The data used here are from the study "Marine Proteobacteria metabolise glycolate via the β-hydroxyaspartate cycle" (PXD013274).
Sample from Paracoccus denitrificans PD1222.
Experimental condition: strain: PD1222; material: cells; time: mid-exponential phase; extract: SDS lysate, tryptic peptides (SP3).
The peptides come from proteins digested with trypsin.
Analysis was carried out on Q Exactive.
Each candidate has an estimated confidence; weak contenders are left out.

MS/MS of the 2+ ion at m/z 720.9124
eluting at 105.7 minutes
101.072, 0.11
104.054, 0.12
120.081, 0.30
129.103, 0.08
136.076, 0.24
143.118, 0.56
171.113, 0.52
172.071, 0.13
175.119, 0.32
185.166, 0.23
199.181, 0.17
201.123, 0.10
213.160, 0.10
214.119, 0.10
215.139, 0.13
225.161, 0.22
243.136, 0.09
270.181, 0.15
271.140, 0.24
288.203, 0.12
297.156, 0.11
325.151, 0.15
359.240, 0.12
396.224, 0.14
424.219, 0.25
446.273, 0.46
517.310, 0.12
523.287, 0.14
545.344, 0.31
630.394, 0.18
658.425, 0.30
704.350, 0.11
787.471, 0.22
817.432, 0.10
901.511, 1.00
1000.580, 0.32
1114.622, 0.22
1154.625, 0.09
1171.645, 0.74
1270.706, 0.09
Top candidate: GLVGNVNELVSALR
Match confidence: near certain
Alternative assignments: none
Modifications: none
Formula: C62H109N19O20
Monoisotopic mass: 1439.8096 Da
Precursor mass error: +0.4 ppm
Intensity explained: 76%
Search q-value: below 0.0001
Neutral mass: 1439.810 Da
Residues the ladder does not order: G1-L2
Fragment assignments: 143.118 (a2); 171.113 (b2); 172.071 (int GN); 175.119 (y1); 185.166 (int LV-CO); 213.160 (int LV); 214.119 (int NV); 215.139 (int EL-CO); 243.136 (int EL); 270.181 (b3); 271.140 (int VGN); 288.203 (y2); 359.240 (y3); 424.219 (b5-NH3); 446.273 (y4); 523.287 (b6-NH3); 545.344 (y5); 658.425 (y6); 787.471 (y7); 901.511 (y8); 1000.580 (y9); 1114.622 (y10); 1154.625 (y11-NH3); 1171.645 (y11); 1270.706 (y12)